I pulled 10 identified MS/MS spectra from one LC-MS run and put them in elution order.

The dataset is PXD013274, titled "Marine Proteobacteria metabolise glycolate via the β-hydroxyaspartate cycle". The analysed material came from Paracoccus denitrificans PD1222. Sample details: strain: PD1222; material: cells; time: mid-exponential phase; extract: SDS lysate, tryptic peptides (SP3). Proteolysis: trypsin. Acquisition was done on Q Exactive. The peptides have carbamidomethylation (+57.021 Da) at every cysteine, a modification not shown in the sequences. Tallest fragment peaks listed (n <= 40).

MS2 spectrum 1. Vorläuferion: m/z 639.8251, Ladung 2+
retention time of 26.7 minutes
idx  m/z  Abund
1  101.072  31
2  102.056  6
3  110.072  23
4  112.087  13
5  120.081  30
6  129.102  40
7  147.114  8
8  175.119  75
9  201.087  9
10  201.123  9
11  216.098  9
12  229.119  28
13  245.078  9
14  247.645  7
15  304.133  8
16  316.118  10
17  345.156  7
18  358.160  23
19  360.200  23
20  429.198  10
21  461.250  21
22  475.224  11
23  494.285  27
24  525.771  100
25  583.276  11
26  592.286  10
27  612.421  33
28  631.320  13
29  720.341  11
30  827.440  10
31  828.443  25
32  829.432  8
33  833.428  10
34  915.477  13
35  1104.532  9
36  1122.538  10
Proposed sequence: IDEALQDYRR
How sure: very high
Mods: none | Cleavages seen: 5 of 9
Fragment assignments:
Imm-Q: 101.07
Imm-E: 102.06
Imm-R-NH3: 112.09
y1: 175.12
int(EA): 201.09
a2: 201.12
b2: 229.12
int(DE): 245.08
b3: 358.16
b4: 429.20
y7(2+): 461.25
y3: 494.29
y8(2+): 525.77
y4-NH3: 592.29
y5-NH3: 720.34
y6-NH3: 833.43
b9: 1104.53

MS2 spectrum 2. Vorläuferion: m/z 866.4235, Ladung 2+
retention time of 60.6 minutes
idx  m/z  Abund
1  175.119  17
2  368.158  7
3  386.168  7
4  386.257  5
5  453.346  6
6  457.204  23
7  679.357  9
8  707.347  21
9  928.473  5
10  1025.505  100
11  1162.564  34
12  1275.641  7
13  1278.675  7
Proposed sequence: AAGADAIHPGYGFLSER
How sure: high
Mods: none | Cleavages seen: 5 of 16
Fragment assignments:
y1: 175.12
b5-H2O: 368.16
b5: 386.17
b6: 457.20
a8: 679.36
b8: 707.35
y9: 1025.51
y10: 1162.56
y11: 1275.64

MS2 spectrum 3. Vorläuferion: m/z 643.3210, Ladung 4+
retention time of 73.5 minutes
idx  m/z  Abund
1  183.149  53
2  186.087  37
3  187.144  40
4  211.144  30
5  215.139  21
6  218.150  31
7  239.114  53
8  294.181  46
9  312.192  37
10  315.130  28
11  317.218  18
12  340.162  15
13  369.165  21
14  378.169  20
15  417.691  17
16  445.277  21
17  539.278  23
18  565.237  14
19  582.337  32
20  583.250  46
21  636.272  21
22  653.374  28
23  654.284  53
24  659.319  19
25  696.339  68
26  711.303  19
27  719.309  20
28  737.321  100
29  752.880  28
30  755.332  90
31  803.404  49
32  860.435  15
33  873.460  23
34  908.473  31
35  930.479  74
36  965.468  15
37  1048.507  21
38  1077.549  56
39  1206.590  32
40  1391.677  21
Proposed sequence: THTQDATPLTLGQEFGGYAHQVAK
How sure: very high
Mods: none | Cleavages seen: 17 of 23
Fragment assignments:
int(PL-CO): 183.15
int(GQ): 186.09
int(LT-CO): 187.14
int(PL): 211.14
int(LT): 215.14
y2: 218.15
b2: 239.11
int(TPL-H2O): 294.18
int(TPL): 312.19
int(QDA): 315.13
y3: 317.22
b3: 340.16
b7-H2O(2+): 369.17
b7(2+): 378.17
b8-H2O(2+): 417.69
y4: 445.28
y10(2+): 539.28
b5-H2O: 565.24
y5: 582.34
b5: 583.25
b6-H2O: 636.27
y6: 653.37
b6: 654.28
y12-NH3(2+): 659.32
y13(2+): 696.34
b7-H2O: 737.32
y14(2+): 752.88
b7: 755.33
y15(2+): 803.40
y8: 873.46
y17(2+): 908.47
y9: 930.48
b9: 965.47
b10-H2O: 1048.51
y10: 1077.55
y11: 1206.59
y13: 1391.68

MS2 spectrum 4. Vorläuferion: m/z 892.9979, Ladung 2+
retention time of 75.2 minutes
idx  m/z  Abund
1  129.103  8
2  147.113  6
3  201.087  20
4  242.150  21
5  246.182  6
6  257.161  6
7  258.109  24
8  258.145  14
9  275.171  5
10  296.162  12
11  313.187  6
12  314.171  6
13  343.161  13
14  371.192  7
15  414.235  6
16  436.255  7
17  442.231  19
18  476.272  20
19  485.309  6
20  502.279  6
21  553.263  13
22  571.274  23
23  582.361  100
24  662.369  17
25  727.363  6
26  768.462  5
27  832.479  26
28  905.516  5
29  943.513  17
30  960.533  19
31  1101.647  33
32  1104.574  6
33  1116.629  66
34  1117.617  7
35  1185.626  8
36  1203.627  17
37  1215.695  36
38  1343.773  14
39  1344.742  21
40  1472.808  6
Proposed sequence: GDLGVELPVHSVPPIQK
How sure: very high
Mods: none | Cleavages seen: 11 of 16
Fragment assignments:
y1-H2O: 129.10
y1: 147.11
int(IQ): 242.15
y2-H2O: 257.16
a3: 258.15
y2: 275.17
b4: 343.16
a5: 414.24
int(PPIQ): 436.26
b5: 442.23
y4: 485.31
b6-H2O: 553.26
b6: 571.27
y5: 582.36
y7: 768.46
y8: 905.52
y10: 1101.65
b11: 1104.57
b12-H2O: 1185.63
b12: 1203.63
y12: 1343.77
Probable co-eluting peptide: EALQEVGVQGLSVTEVK [z=2] - b2 201.09, y2 246.18, b3 314.17, y4 476.27, y6 662.37, b7 727.36, y8 832.48, y9 960.53, y11 1116.63, y12 1215.70, y13 1344.74

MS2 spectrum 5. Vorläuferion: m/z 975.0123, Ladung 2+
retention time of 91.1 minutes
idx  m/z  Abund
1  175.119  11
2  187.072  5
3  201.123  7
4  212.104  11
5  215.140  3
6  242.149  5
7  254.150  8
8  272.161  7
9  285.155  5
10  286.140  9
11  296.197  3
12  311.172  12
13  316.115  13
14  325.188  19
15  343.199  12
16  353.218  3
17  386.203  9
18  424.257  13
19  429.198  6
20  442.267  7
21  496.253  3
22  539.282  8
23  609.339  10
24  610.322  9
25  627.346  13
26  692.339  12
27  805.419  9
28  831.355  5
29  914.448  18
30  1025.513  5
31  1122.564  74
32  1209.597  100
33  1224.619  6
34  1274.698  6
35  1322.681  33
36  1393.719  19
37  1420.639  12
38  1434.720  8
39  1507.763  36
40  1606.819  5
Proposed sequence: AGITVNAIAP[Oxidation]GYIGTEMVR
How sure: very high
Mods: oxidation on P10 | Cleavages seen: 10 of 18
Fragment assignments:
y1: 175.12
int(TV): 201.12
int(IT): 215.14
b3: 242.15
int(GIT-H2O): 254.15
int(GIT): 272.16
int(VNA): 285.16
b4-H2O: 325.19
b4: 343.20
int(TVNA): 386.20
b5-H2O: 424.26
b5: 442.27
b6-NH3: 539.28
b7-H2O: 609.34
b7-NH3: 610.32
b7: 627.35
y6: 692.34
y7: 805.42
y9: 1025.51
y11: 1209.60
y12: 1322.68
y13: 1393.72
y14: 1507.76
y15: 1606.82

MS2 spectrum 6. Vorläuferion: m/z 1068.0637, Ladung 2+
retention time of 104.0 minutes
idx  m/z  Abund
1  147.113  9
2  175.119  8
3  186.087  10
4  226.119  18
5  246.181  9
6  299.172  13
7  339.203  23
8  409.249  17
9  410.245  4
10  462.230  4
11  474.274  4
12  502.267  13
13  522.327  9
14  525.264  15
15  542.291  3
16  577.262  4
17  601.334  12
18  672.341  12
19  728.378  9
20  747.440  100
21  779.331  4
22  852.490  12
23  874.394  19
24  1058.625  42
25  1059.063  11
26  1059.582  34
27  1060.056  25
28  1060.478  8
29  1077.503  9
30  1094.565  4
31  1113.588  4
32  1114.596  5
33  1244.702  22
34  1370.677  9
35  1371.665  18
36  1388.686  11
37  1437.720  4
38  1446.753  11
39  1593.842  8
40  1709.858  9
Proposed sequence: QGIKDFSDWPTIPQLYVK
How sure: very high
Mods: none | Cleavages seen: 11 of 17
Fragment assignments:
y1: 147.11
b2: 186.09
int(PQ): 226.12
y2: 246.18
b3: 299.17
int(IPQ): 339.20
y3: 409.25
b4-NH3: 410.25
int(PQLY): 502.27
y4: 522.33
b5-NH3: 525.26
b5: 542.29
int(PQLYV): 601.33
b6-NH3: 672.34
y6: 747.44
b8-NH3: 874.39
y9: 1058.63
prec-H2O(2+): 1059.06
b9-NH3: 1060.48
b9: 1077.50
y10: 1244.70
b12-H2O: 1370.68
b12-NH3: 1371.67
b12: 1388.69
y12: 1446.75
y13: 1593.84
b15-NH3: 1709.86

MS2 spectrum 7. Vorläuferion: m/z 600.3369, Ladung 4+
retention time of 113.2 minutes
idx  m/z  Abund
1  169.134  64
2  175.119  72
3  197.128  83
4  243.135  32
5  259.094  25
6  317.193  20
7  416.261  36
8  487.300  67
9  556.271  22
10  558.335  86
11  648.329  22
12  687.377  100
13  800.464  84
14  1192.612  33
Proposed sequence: WTAIEAQHLAAPIPVIEAAVAAR
How sure: high
Mods: none | Cleavages seen: 8 of 22
Fragment assignments:
int(PV-CO): 169.13
y1: 175.12
int(PV): 197.13
int(IE): 243.14
y3: 317.19
y4: 416.26
y5: 487.30
y6: 558.34
y7: 687.38
y8: 800.46
b11: 1192.61

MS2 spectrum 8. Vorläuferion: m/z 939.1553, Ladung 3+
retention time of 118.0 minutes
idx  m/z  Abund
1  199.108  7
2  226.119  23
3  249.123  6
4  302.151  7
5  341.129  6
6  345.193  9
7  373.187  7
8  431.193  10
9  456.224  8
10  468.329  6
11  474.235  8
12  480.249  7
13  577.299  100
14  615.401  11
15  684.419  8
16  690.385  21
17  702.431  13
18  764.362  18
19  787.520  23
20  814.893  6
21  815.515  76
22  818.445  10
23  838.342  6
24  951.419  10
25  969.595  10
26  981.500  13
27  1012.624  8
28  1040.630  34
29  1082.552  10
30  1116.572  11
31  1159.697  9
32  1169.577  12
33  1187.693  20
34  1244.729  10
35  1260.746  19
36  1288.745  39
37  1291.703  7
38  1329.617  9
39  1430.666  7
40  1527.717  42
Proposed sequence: RVVLFSLPGAFTPTCSTYQLPGFEK
How sure: very high
Mods: only the fixed ones | Cleavages seen: 17 of 24
Fragment assignments:
int(TP): 199.11
int(PGA): 226.12
int(FT): 249.12
int(PGF): 302.15
int(PGAF): 373.19
int(PGFE): 431.19
b4: 468.33
int(PGAFT): 474.24
y4: 480.25
y5: 577.30
b5: 615.40
b6-H2O: 684.42
y6: 690.39
b6: 702.43
y13(2+): 764.36
a7: 787.52
y14(2+): 814.89
b7: 815.52
y7: 818.45
b9: 969.60
y8: 981.50
b10: 1040.63
y9: 1082.55
a11: 1159.70
y10: 1169.58
b11: 1187.69
a12: 1260.75
b12: 1288.75
y11: 1329.62
y12: 1430.67
y13: 1527.72

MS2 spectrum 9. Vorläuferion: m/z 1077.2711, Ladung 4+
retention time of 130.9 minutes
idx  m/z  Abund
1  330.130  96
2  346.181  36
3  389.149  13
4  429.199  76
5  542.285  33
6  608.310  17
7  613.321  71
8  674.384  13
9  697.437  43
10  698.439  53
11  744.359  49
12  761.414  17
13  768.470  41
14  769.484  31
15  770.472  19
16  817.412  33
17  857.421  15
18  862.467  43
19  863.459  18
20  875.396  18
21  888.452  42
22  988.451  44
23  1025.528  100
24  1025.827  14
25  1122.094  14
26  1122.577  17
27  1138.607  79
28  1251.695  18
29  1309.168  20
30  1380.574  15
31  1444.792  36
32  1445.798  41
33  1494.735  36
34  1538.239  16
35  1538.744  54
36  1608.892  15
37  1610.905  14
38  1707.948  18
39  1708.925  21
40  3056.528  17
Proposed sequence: DVDVLAMMEQVSPDCPPRPMNAEDPLFILYTSGSTGKPK
How sure: high
Mods: only the fixed ones | Cleavages seen: 15 of 38
Fragment assignments:
b3: 330.13
int(MEQ): 389.15
b4: 429.20
b5: 542.29
b6: 613.32
y7: 674.38
b7: 744.36
y8: 761.41
y9: 862.47
b8: 875.40
y10: 1025.53
y28(3+): 1025.83
y11: 1138.61
y12: 1251.70
y27(2+): 1494.74
y28(2+): 1538.24
y28(2+) 13C: 1538.74
y15: 1608.89

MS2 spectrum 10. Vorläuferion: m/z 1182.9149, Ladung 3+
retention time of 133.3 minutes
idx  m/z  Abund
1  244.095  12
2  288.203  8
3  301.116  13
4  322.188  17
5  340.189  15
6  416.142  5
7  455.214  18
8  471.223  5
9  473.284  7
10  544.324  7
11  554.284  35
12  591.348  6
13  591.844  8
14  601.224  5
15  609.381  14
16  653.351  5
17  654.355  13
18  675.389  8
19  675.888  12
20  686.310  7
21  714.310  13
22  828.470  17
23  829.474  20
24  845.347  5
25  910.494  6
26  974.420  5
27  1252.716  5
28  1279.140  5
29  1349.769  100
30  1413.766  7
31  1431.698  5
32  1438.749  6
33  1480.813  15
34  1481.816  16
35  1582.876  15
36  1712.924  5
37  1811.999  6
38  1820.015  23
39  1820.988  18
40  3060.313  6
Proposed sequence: DGAGDQGIMFGYAVDETPELMPAPIQYAHAILR
How sure: high
Mods: none | Cleavages seen: 13 of 32
Fragment assignments:
b3: 244.10
y2: 288.20
b4: 301.12
int(HAI): 322.19
int(PEL): 340.19
b5: 416.14
y10(2+): 591.35
y10(2+) 13C: 591.84
b7: 601.22
y5: 609.38
y12(2+): 675.39
y12(2+) 13C: 675.89
a8: 686.31
b8: 714.31
b9: 845.35
y16(2+): 910.49
b10-H2O: 974.42
y11: 1252.72
y12: 1349.77
y13: 1480.81
y13 13C: 1481.82
y16: 1820.02